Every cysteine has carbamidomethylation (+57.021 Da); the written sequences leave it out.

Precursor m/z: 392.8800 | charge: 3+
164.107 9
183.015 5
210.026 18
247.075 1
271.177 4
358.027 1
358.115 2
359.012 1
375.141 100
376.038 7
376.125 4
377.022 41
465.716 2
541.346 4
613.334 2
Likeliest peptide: PELPEVEHVK
Confidence in the match: uncertain, 60%
Neutral mass: 1175.618 Da
Peak identities: none made

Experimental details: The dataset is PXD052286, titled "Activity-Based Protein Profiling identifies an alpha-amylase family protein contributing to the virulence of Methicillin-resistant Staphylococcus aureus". Derived from Staphylococcus aureus. Proteins were digested with trypsin. Measured on LTQ Orbitrap (CID).